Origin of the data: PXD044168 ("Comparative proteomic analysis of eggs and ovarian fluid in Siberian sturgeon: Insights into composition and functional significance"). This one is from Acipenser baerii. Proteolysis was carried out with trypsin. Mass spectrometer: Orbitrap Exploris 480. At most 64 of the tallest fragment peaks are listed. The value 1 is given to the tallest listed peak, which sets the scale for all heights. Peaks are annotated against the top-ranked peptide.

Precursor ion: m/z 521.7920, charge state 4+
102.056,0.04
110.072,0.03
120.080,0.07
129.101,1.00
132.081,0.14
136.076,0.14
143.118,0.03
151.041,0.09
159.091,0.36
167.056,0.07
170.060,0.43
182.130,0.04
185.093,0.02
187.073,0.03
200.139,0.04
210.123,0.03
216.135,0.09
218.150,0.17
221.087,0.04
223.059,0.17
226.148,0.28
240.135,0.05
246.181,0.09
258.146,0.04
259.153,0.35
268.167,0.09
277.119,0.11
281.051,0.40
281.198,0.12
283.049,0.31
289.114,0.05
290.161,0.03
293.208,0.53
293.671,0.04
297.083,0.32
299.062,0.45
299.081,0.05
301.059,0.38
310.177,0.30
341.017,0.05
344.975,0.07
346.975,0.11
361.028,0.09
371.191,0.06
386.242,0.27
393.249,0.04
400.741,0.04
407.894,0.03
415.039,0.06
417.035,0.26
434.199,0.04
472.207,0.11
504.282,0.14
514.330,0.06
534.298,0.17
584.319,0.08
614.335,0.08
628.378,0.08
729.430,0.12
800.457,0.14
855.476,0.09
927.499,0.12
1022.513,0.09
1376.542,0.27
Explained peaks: 218.150 (y2) | 386.242 (y4) | 514.330 (y5) | 628.378 (y6) | 729.430 (y7) | 800.457 (y8) | 400.741 (y8^2) | 614.335 (b6) | 129.101 (y1-18) | 200.139 (y2-18) | 584.319 (b12-18^2) | 120.080 (F immonium)
Peptide matches: {"SGPKPFSTSKPAVATNKPAAK": "90%"}
Modifications: none | Formula: C93H154N26O28 | Monoisotopic mass: 2083.1426 Da | Cleavages seen: 7 of 20 | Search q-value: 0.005